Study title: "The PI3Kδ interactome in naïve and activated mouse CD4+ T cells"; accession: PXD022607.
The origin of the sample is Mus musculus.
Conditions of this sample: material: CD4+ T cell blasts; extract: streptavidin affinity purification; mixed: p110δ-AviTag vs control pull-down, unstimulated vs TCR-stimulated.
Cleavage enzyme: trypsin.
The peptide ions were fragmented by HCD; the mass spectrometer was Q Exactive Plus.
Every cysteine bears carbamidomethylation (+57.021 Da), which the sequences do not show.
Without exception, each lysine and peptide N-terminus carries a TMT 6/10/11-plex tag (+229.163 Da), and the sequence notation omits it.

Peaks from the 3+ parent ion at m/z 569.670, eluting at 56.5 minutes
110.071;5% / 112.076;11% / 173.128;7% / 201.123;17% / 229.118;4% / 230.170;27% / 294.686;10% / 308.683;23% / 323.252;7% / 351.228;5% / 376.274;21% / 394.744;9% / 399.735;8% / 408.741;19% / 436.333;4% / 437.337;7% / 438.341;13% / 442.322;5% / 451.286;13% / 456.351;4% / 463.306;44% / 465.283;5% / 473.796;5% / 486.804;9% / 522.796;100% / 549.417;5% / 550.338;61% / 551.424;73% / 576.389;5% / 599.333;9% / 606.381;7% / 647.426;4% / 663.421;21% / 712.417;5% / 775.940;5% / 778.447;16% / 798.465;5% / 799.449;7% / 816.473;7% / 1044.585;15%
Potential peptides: {"RTEISIDISSK": "firm, 99%"}
PTMs: only the fixed ones | Formula: C68[13C]8H133N17[15N]2O24 | Monoisotopic mass: 1705.9980 Da | Bond coverage: 7 of 10 | Protein match: Septin-9 (Septin9, Q80UG5) | Taxon: Mus musculus | Measured neutral mass: 1705.988 Da
Annotated peaks: 173.128 (internal-IS-CO) | 201.123 (internal-IS) | 229.118 (internal-ID) | 230.170 (whole tag) | 308.683 (b(3)++) | 376.274 (y(1)+) | 399.735 (b(5)-H2O++) | 408.741 (b(5)++) | 463.306 (y(2)+) | 465.283 (b(6)++) | 522.796 (b(7)++) | 550.338 (y(3)+) | 599.333 (b(3)-NH3+) | 663.421 (y(4)+) | 712.417 (b(4)-NH3+) | 778.447 (y(5)+) | 798.465 (b(5)-H2O+) | 799.449 (b(5)-NH3+) | 816.473 (b(5)+) | 1044.585 (b(7)+)